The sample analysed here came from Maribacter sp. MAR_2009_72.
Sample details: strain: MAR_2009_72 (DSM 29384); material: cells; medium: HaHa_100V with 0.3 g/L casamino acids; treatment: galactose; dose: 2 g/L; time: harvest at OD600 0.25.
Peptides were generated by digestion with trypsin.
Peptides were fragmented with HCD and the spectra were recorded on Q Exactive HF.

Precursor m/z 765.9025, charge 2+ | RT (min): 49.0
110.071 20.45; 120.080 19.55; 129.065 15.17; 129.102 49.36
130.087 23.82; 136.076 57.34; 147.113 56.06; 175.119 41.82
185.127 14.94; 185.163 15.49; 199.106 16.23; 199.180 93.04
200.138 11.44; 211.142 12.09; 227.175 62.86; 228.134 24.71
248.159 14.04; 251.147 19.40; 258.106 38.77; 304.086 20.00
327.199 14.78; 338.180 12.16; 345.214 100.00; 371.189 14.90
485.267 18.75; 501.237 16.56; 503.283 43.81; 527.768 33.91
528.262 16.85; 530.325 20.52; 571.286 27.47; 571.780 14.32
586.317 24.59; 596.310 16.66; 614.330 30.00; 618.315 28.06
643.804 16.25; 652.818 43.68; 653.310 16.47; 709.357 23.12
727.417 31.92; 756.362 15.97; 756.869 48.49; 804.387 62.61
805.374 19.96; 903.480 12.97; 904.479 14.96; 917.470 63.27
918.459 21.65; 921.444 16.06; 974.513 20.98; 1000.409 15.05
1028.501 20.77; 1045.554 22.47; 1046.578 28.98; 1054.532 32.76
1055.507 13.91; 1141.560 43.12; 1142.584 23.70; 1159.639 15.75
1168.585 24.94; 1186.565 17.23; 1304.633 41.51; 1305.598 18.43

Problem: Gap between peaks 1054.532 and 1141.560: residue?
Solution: A gap of 87.028 fits serine (S), residue mass 87.032.

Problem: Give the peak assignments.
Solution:
y1+ +K: 147.11
y2+ +T: 248.16
y3+ +P: 345.21
y5+ +GT: 503.28
y6+ +D: 618.32
y7+ +W: 804.39
y8+ +L: 917.47
y9+ +H: 1054.53
y9++: 527.77
y10+ +S: 1141.56
y10++: 571.29
y11+ +Y: 1304.63
y11++: 652.82
y12++ +L: 709.36
b2+ +IL: 227.18
b5+ +YSH: 614.33
b6+ +L: 727.42
y1-H2O+: 129.10
y1-NH3+: 130.09
y3-H2O+: 327.20
y5-H2O+: 485.27
y11-H2O++: 643.80
b5-H2O+: 596.31
b10-H2O+: 1168.59
a2+: 199.18
internal TP: 199.11
internal SHL: 338.18
imm(H): 110.07
imm(Y): 136.08

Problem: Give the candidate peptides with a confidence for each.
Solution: ILYSHLWDGTPTK
Estimated confidence: very strong
Close rivals: none found

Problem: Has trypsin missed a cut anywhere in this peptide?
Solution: Zero.

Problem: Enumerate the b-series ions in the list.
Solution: b2, b5 and b6.